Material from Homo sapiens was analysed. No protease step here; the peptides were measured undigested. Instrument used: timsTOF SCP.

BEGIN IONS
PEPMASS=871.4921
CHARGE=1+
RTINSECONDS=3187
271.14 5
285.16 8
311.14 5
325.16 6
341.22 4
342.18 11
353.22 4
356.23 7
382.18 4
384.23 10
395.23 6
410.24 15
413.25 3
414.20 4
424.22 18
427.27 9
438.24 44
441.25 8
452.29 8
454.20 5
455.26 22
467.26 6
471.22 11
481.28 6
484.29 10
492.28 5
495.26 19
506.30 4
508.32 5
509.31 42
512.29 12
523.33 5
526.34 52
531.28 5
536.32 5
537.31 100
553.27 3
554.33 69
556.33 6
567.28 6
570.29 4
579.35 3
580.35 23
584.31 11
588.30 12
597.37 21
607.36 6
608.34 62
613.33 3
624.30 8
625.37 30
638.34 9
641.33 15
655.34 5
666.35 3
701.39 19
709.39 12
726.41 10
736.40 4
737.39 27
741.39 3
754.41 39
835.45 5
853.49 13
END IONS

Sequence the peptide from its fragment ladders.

The 1+ precursor ion, m/z 871.4921, has neutral mass 870.485 Da.

Series: y; read from: C-terminus; start: water plus a proton (19.018):
y 531.28: +512.26 = an unresolved gap
y 588.30: +57.02 = G
y 701.39: +113.09 = L/I
Last y ion to whole peptide (MH+): 170.10 = a mass that would fit A + V, or G + L/I

Reading from the N-terminal end, the b series starts at a proton (1.007):
b 341.22: +340.21 = an unresolved gap
b 455.26: +114.04 = N
b 554.33: +99.07 = V
b 625.37: +71.04 = A
b 754.41: +129.04 = E
Spacing between the final b ion and MH+ minus water: 99.07 = V

Putting the steps together: {170.10}LGNVAEV. This is not a full sequence. I and L are not distinguished.

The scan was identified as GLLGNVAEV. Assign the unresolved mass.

170.10 Da is GL, whose residues add up to 170.106.
The whole peptide comes to 870.481 Da, against 870.485 measured.

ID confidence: 0.99
Peaks accounted for: 271.14 [int(GNV)]; 285.16 [int(LGN)]; 341.22 [b4]; 342.18 [int(GNVA)]; 384.23 [int(LGNV)]; 414.20 [int(NVAE)]; 427.27 [a5]; 438.24 [b5-NH3]; 455.26 [b5]; 526.34 [a6]; 531.28 [y5]; 536.32 [b6-H2O]; 537.31 [b6-NH3]; 554.33 [b6]; 570.29 [y6-H2O]; 588.30 [y6]; 597.37 [a7]; 607.36 [b7-H2O]; 608.34 [b7-NH3]; 625.37 [b7]; 701.39 [y7]; 726.41 [a8]; 736.40 [b8-H2O]; 737.39 [b8-NH3]; 754.41 [b8]